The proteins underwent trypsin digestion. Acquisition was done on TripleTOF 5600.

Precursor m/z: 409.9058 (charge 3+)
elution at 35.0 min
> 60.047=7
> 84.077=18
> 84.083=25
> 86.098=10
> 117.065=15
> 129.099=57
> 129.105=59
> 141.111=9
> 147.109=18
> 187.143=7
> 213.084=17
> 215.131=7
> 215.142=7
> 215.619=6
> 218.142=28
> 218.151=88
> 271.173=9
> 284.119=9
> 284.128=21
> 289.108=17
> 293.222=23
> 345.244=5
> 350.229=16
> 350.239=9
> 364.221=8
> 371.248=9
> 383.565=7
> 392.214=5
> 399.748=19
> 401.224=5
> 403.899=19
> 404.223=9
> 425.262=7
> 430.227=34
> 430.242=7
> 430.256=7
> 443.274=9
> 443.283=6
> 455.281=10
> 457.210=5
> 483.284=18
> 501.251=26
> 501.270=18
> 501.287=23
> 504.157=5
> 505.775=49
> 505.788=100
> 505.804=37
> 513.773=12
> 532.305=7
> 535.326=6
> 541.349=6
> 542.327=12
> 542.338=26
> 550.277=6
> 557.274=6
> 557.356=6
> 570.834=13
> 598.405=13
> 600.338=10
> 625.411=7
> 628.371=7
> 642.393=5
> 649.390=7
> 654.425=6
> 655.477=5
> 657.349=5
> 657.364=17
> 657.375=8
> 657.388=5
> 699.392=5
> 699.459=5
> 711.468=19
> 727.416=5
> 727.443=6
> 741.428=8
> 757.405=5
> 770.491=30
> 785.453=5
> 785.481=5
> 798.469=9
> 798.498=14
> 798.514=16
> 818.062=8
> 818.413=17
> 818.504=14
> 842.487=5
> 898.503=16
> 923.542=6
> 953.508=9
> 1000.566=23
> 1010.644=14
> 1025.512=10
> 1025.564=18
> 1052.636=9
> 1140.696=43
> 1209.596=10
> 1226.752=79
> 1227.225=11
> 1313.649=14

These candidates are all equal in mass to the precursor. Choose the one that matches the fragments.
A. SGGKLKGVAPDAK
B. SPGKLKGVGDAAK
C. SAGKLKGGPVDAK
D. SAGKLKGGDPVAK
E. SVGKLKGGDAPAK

A: SGGKLKGVAPDAK. How many b and y ions does each candidate match? 16 for A, 5 for B, 6 for C, 6 for D and 8 for E.

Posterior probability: 99%
Peak identities:
| m/z | ion |
|---|---|
| 86.10 | immonium L/I |
| 117.07 | a2 |
| 215.62 | y4++ |
| 218.15 | y2 |
| 364.22 | b8++ |
| 399.75 | b9++ |
| 403.90 | precursor-H2O+++ |
| 430.23 | y4 |
| 501.27 | y5 |
| 505.79 | b11++ |
| 532.31 | b12-H2O++ |
| 542.33 | y11++ |
| 570.83 | y12++ |
| 600.34 | y6 |
| 628.37 | b7 |
| 657.36 | y7 |
| 727.44 | b8 |
| 770.49 | a9 |
| 785.45 | y8 |
| 798.47 | b9 |
| 1140.70 | y12 |